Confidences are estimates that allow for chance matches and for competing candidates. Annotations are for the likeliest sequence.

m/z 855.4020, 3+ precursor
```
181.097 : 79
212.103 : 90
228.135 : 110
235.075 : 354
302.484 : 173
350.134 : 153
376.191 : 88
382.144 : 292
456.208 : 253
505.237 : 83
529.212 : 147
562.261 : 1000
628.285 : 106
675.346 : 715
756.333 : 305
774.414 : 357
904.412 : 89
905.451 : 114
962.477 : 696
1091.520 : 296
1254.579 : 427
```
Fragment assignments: 376.191: y3 | 505.237: y4 | 562.261: y5 | 675.346: y6 | 774.414: y7 | 905.451: y8 | 962.477: y9 | 1091.520: y10 | 1254.579: y11 | 235.075: b2 | 382.144: b3 | 529.212: b4 | 628.285: b5 | 756.333: b6 | 228.135: int VQ | 350.134: int YEG | 456.208: int PTQE
Peptide: M[+15.9949]SFFVQPTQEVYEGMVIGENSR (prob. 99%)
Mods: oxidation on M1 | Molecular formula: C112H170N28O37S2 | Intensity explained: 93% | Protein: Translational GTPase TypA (typA, A0ACD4B2Q7) | Neutral mass: 2563.184 Da

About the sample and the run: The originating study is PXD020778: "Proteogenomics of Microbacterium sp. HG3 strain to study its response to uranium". Derived from Microbacterium sp. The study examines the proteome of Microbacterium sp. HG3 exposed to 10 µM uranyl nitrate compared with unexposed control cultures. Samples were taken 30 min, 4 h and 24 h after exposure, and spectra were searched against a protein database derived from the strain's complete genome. Enzyme used for proteolysis: trypsin. Instrument = Q Exactive HF.